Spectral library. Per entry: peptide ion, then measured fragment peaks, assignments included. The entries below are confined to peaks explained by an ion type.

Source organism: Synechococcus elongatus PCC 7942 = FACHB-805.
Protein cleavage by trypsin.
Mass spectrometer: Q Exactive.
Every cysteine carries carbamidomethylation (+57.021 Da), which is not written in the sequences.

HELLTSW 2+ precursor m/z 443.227
(110.072,909) (imm H), (159.092,698) (imm W), (187.087,72) (y1-H2O), (197.128,37) (internal LT-H2O), (205.097,790) (y1)
(215.139,72) (internal LT), (239.114,259) (a2), (243.134,57) (internal EL), (249.098,184) (b2-H2O), (267.108,999) (b2)
(274.118,59) (y2-H2O), (292.129,271) (y2), (362.182,638) (b3-H2O), (380.192,512) (b3), (465.281,39) (a4)
(493.276,158) (b4), (576.313,117) (b5-H2O)
ID confidence: near certain, 98%

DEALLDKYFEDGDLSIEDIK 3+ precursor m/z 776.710
(102.055,304) (imm E), (120.081,492) (imm F), (129.102,516) (y1-H2O), (130.086,95) (y1-NH3), (136.076,296) (imm Y)
(147.113,267) (y1), (217.082,633) (a2), (245.077,999) (b2), (260.196,262) (y2), (316.114,680) (b3)
(358.160,94) (internal IED), (429.199,142) (b4), (504.265,124) (y4), (617.349,99) (y5), (704.383,205) (y6)
(989.509,96) (y9), (1104.536,99) (y10), (1543.698,83) (y13)
ID confidence: near certain, 99%

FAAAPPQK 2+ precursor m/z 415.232
(101.071,89) (imm Q), (115.087,62) (internal AA-CO), (120.081,999) (imm F), (129.102,43) (y1-H2O), (130.086,21) (y1-NH3)
(141.102,15) (internal AP-CO), (143.082,35) (internal AA), (147.113,19) (y1), (169.097,24) (internal AP), (191.118,267) (a2)
(195.113,17) (internal PP), (214.118,16) (internal AAA), (219.113,181) (b2), (226.119,45) (internal PQ), (235.142,17) (y4++)
(240.134,15) (internal AAP), (257.160,15) (y2-H2O), (258.145,35) (y2-NH3), (275.171,15) (y2), (290.149,53) (b3)
(323.171,40) (internal PPQ), (372.224,128) (y3), (451.266,32) (y4-H2O), (469.276,449) (y4), (540.314,31) (y5)
(611.351,57) (y6), (682.388,40) (y7)
ID confidence: near certain, 99%